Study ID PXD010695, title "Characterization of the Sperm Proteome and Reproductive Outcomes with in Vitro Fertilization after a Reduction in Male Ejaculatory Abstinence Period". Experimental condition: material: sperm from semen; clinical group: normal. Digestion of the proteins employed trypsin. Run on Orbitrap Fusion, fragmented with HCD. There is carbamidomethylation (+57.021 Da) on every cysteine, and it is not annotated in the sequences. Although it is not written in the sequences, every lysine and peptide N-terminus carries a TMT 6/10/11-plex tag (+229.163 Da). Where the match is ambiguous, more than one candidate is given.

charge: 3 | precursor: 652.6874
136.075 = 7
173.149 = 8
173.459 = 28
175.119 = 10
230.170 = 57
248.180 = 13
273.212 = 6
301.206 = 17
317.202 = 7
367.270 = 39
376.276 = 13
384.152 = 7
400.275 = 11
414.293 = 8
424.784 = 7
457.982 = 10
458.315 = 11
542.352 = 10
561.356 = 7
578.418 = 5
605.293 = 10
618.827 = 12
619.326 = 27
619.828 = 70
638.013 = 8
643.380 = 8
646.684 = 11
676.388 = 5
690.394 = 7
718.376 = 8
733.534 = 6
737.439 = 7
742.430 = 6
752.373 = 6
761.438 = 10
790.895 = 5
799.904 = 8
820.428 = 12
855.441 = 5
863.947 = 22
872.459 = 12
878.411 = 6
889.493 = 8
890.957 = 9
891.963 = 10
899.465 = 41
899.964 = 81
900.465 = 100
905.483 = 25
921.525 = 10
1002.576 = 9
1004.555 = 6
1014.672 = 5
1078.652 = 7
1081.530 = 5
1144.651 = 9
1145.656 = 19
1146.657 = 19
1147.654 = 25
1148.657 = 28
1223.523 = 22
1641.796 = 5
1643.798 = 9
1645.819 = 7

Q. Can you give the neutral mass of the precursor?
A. Taking the proton mass 1.00728 off the m/z and then multiplying by 3 gives 1955.040 Da.

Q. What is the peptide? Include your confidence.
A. SCQLCTEDKK
Match probability: 0.99

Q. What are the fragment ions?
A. 230.170 tag ion, 317.202 b1, 367.270 y2++, 376.276 y1, 424.784 y3++, 605.293 b3, 646.684 parent-H2O+++, 676.388 y7++, 718.376 b4, 733.534 y2, 790.895 b9++, 820.428 y9++, 878.411 b5, 1078.652 y5, 1223.523 b8
Apparently also in the isolation window: ALQAEQGK (2+, m/z 651.89): 414.293 b2, 542.352 b3, 561.356 y3, 690.394 y4, 742.430 b5, 761.438 y5, 889.493 y6, 1002.576 y7